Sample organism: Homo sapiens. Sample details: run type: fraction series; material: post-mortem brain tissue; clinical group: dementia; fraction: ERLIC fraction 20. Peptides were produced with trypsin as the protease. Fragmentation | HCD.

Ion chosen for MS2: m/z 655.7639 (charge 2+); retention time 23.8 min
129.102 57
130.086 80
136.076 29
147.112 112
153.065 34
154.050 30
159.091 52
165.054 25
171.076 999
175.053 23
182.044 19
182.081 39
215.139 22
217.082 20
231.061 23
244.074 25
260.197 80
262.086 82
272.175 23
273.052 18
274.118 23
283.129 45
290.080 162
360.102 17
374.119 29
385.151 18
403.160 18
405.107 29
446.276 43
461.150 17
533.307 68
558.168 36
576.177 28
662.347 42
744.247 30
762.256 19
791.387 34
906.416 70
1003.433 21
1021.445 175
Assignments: 147.112: y1 +K | 260.197: y2 +I | 446.276: y3 +W | 533.307: y4 +S | 662.347: y5 +E | 791.387: y6 +E | 906.416: y7 +D | 1021.445: y8 +D | 290.080: b2 +[Carbamyl]-DM | 405.107: b3 +D | 129.102: y1-H2O | 130.086: y1-NH3 | 1003.433: y8-H2O | 262.086: a2 | 360.102: internal DDE | 374.119: internal DEE | 385.151: internal ESW-H2O | 403.160: internal ESW | 461.150: internal DEES | 159.091: imm W
Ranked matches: {"[Carbamyl]-DMDDEESWIK": "99%"}
PTMs: carbamylation on the N-terminus
Matched intensity: 44%
From protein: Spectrin alpha chain, non-erythrocytic 1 (SPTAN1, Q13813)
Residues: 1772-1781
Protein's organism: Homo sapiens